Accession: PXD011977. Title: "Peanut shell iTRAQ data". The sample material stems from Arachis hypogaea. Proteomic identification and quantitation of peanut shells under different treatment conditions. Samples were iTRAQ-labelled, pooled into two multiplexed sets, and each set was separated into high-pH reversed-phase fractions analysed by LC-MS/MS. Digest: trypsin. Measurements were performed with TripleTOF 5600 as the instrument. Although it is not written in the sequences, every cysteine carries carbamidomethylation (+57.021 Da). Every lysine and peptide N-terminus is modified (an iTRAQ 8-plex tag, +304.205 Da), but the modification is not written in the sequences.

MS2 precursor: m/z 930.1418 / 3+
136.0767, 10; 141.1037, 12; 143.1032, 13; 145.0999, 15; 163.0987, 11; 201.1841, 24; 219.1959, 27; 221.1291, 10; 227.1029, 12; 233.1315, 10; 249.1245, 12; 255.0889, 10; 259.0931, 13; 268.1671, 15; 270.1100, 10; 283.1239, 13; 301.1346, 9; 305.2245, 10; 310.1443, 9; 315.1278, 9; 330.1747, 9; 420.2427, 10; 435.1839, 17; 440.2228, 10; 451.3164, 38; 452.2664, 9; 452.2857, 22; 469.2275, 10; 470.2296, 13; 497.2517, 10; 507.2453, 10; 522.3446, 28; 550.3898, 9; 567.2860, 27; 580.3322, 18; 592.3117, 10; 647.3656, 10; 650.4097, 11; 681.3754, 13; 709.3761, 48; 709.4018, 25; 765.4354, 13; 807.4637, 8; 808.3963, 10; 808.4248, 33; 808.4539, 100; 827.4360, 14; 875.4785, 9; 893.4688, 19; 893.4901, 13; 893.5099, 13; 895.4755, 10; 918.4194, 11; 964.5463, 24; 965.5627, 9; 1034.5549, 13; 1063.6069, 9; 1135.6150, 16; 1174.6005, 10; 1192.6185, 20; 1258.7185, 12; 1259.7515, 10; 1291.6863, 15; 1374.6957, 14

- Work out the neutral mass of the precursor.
  It comes to 2787.404 Da, via (m/z − 1.00728) × 3.

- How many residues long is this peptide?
  The peptide has 21 residues.

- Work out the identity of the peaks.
  451.32  y1 +K
522.34  y2 +A
650.41  y3 +Q
765.44  y4 +D
893.49  y6 +GA
964.55  y7 +A
1063.61  y8 +V
827.44  y14^2
452.29  b1 +F
580.33  b2 +Q
709.38  b3 +E
808.45  b4 +V
1034.55  b6 +PE
1135.62  b7 +T
1192.62  b8 +G
1291.69  b9 +V
875.48  y6-H2O
1174.60  b8-H2O
1374.70  b10-H2O
681.38  a3
221.13  int(TF-CO)
227.10  int(PE)
249.12  int(TF)
315.13  int(ADQ)
435.18  int(TFAD)
965.56  y7 isotope

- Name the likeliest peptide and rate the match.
  FQEVPETGVTFADVAGADQAK, probability 99%

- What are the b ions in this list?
  b1, b2, b3, b4, b6, b7, b8 and b9.

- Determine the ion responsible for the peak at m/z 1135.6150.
  Ion b7 is the peak at m/z 1135.6150: the first 7 residues (FQEVPET), charge 1+.

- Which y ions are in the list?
  y1, y2, y3, y4, y6, y7, y8 and y14.

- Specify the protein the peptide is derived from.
  Uncharacterized protein (Ahy_B06g079784, A0A444YG83), residues 1578 to 1598 (shared; other genes: 1).